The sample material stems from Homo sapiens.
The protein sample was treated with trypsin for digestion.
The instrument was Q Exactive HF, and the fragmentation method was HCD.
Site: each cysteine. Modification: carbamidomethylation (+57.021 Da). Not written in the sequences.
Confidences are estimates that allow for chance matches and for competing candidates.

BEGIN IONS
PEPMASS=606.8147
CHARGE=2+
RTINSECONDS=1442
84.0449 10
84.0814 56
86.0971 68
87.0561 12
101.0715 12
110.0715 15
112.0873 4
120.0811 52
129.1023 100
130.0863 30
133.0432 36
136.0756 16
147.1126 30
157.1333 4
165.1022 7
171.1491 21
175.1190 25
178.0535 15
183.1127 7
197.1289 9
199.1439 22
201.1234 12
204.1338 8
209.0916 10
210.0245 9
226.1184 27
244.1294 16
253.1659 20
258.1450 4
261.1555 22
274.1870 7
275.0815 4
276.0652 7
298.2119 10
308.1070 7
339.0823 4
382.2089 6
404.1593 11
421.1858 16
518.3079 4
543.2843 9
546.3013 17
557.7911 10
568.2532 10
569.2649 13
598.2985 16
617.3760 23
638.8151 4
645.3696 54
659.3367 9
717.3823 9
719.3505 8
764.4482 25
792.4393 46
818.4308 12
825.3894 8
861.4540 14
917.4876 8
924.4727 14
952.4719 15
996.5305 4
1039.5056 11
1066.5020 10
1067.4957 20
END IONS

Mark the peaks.
84.0449 = Imm-E-18 | 84.0814 = Imm-K-17 | 86.0971 = Imm-L/I | 87.0561 = Imm-N | 112.0873 = Imm-R-17 | 120.0811 = Imm-F | 129.1023 = y1-18 | 130.0863 = y1-17 | 133.0432 = Imm-C(cam) | 147.1126 = y1 | 244.1294 = y2-17 | 253.1659 = b2-17 | 261.1555 = y2 | 382.2089 = b3-17 | 404.1593 = y3-17 | 421.1858 = y3 | 518.3079 = a4 | 546.3013 = b4 | 568.2532 = y4 | 598.2985 = parent-17^2 | 617.3760 = a5 | 645.3696 = b5 | 764.4482 = a6 | 792.4393 = b6 | 924.4727 = a7 | 952.4719 = b7

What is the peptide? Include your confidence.
LREFVFCNK
Probability: 0.99
Alternatives: none

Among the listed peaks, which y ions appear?
y1, y2, y3 and y4.